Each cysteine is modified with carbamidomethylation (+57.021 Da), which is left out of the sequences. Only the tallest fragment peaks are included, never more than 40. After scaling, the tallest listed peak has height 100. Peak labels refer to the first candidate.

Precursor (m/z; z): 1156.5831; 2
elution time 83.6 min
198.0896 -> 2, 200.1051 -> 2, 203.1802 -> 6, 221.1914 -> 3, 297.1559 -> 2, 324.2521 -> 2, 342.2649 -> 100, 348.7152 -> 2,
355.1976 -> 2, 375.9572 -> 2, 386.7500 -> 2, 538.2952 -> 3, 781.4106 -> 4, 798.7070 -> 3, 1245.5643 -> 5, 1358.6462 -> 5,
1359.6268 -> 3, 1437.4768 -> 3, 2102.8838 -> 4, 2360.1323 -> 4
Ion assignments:
- 538.30: y4
- 781.41: y7
- 1245.56: y11
- 1358.65: y12
- 198.09: b2-H2O
- 297.16: b3-H2O
Sequences that fit:
  NTVAQVVEILGDEYTAADYLK: 60%
  another sequence or form: 40%

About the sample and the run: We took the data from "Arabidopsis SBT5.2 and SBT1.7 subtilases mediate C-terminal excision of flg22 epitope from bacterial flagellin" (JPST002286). Experimental condition: organism: Arabidopsis thaliana; strain: Columbia; material: submerged culture medium; genotype: wild type; medium: B5 liquid medium with 1% sucrose; extract: Lys-C/trypsin digest. Digest: trypsin. Peptides were fragmented with HCD and the spectra were recorded on Q Exactive.